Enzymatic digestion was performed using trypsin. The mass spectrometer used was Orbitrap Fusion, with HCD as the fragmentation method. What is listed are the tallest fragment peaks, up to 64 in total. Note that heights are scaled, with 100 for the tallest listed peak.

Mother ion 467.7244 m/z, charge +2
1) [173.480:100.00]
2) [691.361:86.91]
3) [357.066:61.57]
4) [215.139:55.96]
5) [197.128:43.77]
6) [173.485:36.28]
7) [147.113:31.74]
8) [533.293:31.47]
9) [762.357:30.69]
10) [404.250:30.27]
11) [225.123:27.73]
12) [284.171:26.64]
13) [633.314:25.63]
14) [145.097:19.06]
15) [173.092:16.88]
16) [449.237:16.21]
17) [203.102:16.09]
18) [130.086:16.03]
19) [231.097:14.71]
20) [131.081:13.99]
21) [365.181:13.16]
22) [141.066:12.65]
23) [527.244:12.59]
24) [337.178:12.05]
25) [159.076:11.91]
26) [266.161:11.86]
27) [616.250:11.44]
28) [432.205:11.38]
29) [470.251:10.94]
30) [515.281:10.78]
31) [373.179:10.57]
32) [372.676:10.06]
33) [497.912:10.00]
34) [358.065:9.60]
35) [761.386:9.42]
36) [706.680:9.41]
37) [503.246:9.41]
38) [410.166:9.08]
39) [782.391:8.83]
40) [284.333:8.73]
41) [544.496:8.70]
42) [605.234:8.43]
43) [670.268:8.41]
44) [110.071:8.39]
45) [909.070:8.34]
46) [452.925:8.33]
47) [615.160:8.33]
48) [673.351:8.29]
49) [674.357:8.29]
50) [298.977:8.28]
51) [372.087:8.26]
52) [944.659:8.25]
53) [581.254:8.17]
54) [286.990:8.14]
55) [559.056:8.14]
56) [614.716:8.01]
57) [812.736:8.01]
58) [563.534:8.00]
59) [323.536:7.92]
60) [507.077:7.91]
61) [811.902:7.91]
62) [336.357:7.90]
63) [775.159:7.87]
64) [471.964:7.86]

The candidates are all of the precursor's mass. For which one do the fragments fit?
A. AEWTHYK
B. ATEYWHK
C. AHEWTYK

Choose B, ATEYWHK. Matched b and y ion counts: 2 for A, 7 for B and 2 for C.

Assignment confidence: 99%
Peak labels: y1 at 147.113 | y2 at 284.171 | y3 at 470.251 | y4 at 633.314 | y5 at 762.357 | y6++ at 432.205 | b2 at 173.092 | y1-NH3 at 130.086 | y2-H2O at 266.161 | y5-H2O++ at 372.676 | a2 at 145.097 | imm(H) at 110.071